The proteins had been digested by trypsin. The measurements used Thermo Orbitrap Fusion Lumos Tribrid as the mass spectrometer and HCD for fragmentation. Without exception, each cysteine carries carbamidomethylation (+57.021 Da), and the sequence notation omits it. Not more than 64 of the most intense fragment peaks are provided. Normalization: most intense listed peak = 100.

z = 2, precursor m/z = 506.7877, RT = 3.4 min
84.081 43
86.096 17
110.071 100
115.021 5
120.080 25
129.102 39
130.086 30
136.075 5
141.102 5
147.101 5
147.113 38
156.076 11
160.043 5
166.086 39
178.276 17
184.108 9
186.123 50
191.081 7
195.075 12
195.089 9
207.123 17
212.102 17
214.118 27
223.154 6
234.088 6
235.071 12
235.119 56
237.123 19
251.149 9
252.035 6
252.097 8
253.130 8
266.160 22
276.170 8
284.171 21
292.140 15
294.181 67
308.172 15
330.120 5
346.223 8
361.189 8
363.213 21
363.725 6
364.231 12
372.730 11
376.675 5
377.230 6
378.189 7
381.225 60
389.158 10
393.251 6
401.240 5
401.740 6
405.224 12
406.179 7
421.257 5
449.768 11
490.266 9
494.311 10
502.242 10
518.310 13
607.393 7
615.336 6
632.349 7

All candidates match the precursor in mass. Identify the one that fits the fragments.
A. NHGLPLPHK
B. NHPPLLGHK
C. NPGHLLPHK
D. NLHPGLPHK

C, sequence NPGHLLPHK.

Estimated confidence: 99%
Fragment ions:
imm. H 110.071
y3 381.225
imm. K-NH3 84.081
y1-H2O 129.102
y1 147.113
y1-NH3 130.086
y2-H2O 266.160
y2 284.171
y3-H2O 363.213
b2 212.102
imm. L/I 86.096
int PGH 292.140
int GHL 308.172
int PGHLL 518.310
int PGHL 405.224
b2-NH3 195.075
y8^2 449.768
y6^2 372.730
y4 494.311
b4-NH3 389.158
b5-NH3 502.242
a2 184.108
b3-NH3 252.097
a4 378.189
b6 632.349
b4 406.179
y5 607.393
y7^2 401.240
int GHLL 421.257